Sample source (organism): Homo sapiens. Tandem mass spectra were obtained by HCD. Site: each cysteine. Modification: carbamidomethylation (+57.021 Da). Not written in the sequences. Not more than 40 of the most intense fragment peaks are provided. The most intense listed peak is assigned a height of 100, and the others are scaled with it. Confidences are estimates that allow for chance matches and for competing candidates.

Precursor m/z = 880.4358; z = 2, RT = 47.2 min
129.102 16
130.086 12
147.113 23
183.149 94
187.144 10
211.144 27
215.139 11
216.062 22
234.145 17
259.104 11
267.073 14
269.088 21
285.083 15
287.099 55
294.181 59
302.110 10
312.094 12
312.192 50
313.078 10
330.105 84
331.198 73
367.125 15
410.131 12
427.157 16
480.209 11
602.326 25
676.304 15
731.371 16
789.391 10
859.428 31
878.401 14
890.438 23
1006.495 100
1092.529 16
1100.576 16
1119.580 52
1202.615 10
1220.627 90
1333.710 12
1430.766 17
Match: [Carbamyl]-N[Deamidated]GNPITIFQERDPSK
Est. probability: 0.98
Modifications: carbamylation on the N-terminus and deamidation on N1
Formula: C75H118N22O27
Calculated mass: 1758.8537 Da
Precursor error: +1.9 ppm
Protein match: Glyceraldehyde-3-phosphate dehydrogenase (GAPDH, P04406)
Protein positions: 70-84
Observed mass: 1758.857 Da
Order taken from the database: N1-G2, R11-D12
Peak labels: y(1) = 147.113, y(2) = 234.145, y(3) = 331.198, y(5) = 602.326, y(6) = 731.371, y(7) = 859.428, y(8) = 1006.495, y(9) = 1119.580, y(10) = 1220.627, y(11) = 1333.710, y(12) = 1430.766, b(2) = 216.062, b(3) = 330.105, b(4) = 427.157, y(1)-H2O = 129.102, y(1)-NH3 = 130.086, y(10)-H2O = 1202.615, b(3)-H2O = 312.094, b(3)-NH3 = 313.078, b(4)-NH3 = 410.131, a(3) = 302.110, internal PI-CO = 183.149, internal IT-CO = 187.144, internal PI = 211.144, internal IT = 215.139, internal PIT-H2O = 294.181, internal PIT = 312.192